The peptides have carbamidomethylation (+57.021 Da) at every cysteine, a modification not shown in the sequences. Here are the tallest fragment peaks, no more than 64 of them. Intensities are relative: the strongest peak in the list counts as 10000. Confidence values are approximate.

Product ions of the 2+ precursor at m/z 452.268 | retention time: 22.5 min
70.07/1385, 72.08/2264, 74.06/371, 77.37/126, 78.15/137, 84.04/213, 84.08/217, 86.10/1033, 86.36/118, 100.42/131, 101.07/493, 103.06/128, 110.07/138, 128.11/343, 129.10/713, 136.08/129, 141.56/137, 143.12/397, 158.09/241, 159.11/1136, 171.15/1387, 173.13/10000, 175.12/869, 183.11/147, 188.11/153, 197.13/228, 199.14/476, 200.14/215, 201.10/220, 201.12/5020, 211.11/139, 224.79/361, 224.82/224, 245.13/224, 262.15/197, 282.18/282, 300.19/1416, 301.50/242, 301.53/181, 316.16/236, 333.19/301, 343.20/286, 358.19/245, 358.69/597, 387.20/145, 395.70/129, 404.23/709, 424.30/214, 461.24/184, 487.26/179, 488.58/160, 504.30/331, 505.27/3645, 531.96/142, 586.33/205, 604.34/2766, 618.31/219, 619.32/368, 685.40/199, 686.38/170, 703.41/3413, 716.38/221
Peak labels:
72.08 Imm-V
74.06 a(1)+
158.09 y(1)-NH3+
171.15 int VV-CO
173.13 a(2)+
175.12 y(1)+
183.11 b(2)-H2O+
199.14 int VV
201.12 b(2)+
245.13 y(2)-NH3+
262.15 y(2)+
282.18 b(3)-H2O+
300.19 b(3)+
316.16 y(3)-NH3+
333.19 y(3)+
343.20 y(7)-H2O++
387.20 y(4)-NH3+
404.23 y(4)+
487.26 y(5)-H2O+
505.27 y(5)+
586.33 y(6)-H2O+
604.34 y(6)+
685.40 y(7)-H2O+
686.38 y(7)-NH3+
703.41 y(7)+
Peptide call: TVVVTAASR, 0.99
Modifications: none; Elemental formula: C38H70N12O13; Intensity explained: 75%; Backbone bonds with an ion: 7 of 8; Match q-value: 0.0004; Neutral mass: 902.521 Da; Residues the ladder does not order: T1-V2

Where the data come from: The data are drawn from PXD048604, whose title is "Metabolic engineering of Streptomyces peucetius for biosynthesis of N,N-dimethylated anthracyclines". Sample organism: Streptomyces peucetius subsp. caesius. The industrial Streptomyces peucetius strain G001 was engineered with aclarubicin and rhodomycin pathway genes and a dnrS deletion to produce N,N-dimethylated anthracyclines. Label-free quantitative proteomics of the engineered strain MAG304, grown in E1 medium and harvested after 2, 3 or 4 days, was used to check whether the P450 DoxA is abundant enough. Proteins were proteolysed with trypsin. MS2 spectra: HCD, acquired on Q Exactive HF.